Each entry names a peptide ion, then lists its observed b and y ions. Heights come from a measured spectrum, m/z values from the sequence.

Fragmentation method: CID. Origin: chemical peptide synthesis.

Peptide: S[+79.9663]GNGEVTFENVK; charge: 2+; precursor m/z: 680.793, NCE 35
mz 225.027 intensity 2 [b2+]
mz 246.181 intensity 9 [y2+]
mz 339.070 intensity 10 [b3+]
mz 360.224 intensity 20 [y3+]
mz 396.091 intensity 11 [b4+]
mz 418.729 intensity 2 [y7++]
mz 483.251 intensity 3 [y8++]
mz 489.267 intensity 35 [y4+]
mz 525.134 intensity 25 [b5+]
mz 568.783 intensity 11 [y10++]
mz 597.293 intensity 12 [y11++]
mz 624.203 intensity 58 [b6+]
mz 636.335 intensity 41 [y5+]
mz 725.250 intensity 7 [b7+]
mz 737.383 intensity 100 [y6+]
mz 836.451 intensity 72 [y7+]
mz 872.319 intensity 8 [b8+]
mz 965.494 intensity 11 [y8+]
mz 1001.361 intensity 7 [b9+]
mz 1022.515 intensity 27 [y9+]
mz 1115.404 intensity 6 [b10+]
mz 1193.580 intensity 1 [y11+]
mz 1214.473 intensity 13 [b11+]

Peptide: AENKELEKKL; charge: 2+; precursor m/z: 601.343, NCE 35
mz 201.087 intensity 3 [b2+]
mz 260.197 intensity 18 [y2+]
mz 388.292 intensity 21 [y3+]
mz 443.225 intensity 5 [b4+]
mz 444.282 intensity 2 [y7++]
mz 501.303 intensity 52 [y8++]
mz 517.334 intensity 7 [y4+]
mz 535.796 intensity 100 [b9++]
mz 565.824 intensity 3 [y9++]
mz 572.267 intensity 9 [b5+]
mz 630.419 intensity 11 [y5+]
mz 685.352 intensity 9 [b6+]
mz 759.461 intensity 9 [y6+]
mz 814.394 intensity 40 [b7+]
mz 887.556 intensity 5 [y7+]
mz 942.489 intensity 29 [b8+]
mz 1001.599 intensity 3 [y8+]
mz 1070.584 intensity 1 [b9+]

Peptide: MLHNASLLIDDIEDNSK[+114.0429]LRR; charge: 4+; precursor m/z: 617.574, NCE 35
mz 229.486 intensity 1 [y4+++]
mz 384.197 intensity 2 [b7++]
mz 440.739 intensity 12 [b8++]
mz 444.304 intensity 2 [y3+]
mz 492.246 intensity 2 [y11+++]
mz 497.281 intensity 8 [b9++]
mz 501.776 intensity 2 [y7++]
mz 529.941 intensity 23 [y12+++]
mz 554.795 intensity 4 [b10++]
mz 566.297 intensity 13 [y8++]
mz 567.636 intensity 18 [y13+++]
mz 605.330 intensity 3 [y14+++]
mz 622.839 intensity 2 [y9++]
mz 654.303 intensity 3 [b6+]
mz 668.850 intensity 1 [b12++]
mz 680.352 intensity 14 [y10++]
mz 737.866 intensity 100 [y11++]
mz 741.721 intensity 3 [y18+++]
mz 767.387 intensity 12 [b7+]
mz 779.415 intensity 2 [y19+++]
mz 794.408 intensity 32 [y12++]
mz 850.950 intensity 8 [y13++]
mz 880.471 intensity 16 [b8+]
mz 907.492 intensity 2 [y14++]

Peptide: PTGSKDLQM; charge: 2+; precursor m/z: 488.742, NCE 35
mz 150.058 intensity 12 [y1+]
mz 199.108 intensity 27 [b2+]
mz 256.129 intensity 3 [b3+]
mz 278.117 intensity 7 [y2+]
mz 343.161 intensity 7 [b4+]
mz 350.187 intensity 6 [b7++]
mz 361.181 intensity 2 [y6++]
mz 389.692 intensity 3 [y7++]
mz 391.201 intensity 19 [y3+]
mz 414.217 intensity 54 [b8++]
mz 440.216 intensity 4 [y8++]
mz 471.256 intensity 45 [b5+]
mz 506.228 intensity 2 [y4+]
mz 586.283 intensity 10 [b6+]
mz 634.323 intensity 5 [y5+]
mz 699.367 intensity 30 [b7+]
mz 721.355 intensity 7 [y6+]
mz 778.376 intensity 100 [y7+]
mz 827.426 intensity 47 [b8+]
mz 879.424 intensity 39 [y8+]

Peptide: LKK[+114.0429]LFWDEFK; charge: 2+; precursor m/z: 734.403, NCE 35
mz 242.186 intensity 12 [b2+]
mz 294.181 intensity 36 [y2+]
mz 423.224 intensity 26 [y3+]
mz 465.782 intensity 21 [b6++]
mz 484.324 intensity 45 [b3+]
mz 523.295 intensity 2 [b7++]
mz 538.251 intensity 32 [y4+]
mz 587.816 intensity 5 [b8++]
mz 597.408 intensity 37 [b4+]
mz 613.814 intensity 28 [y8++]
mz 661.351 intensity 13 [b9++]
mz 677.861 intensity 75 [y9++]
mz 724.330 intensity 45 [y5+]
mz 744.477 intensity 18 [b5+]
mz 871.398 intensity 79 [y6+]
mz 930.556 intensity 25 [b6+]
mz 984.483 intensity 100 [y7+]
mz 1045.583 intensity 52 [b7+]
mz 1174.625 intensity 46 [b8+]
mz 1226.620 intensity 99 [y8+]
mz 1321.694 intensity 22 [b9+]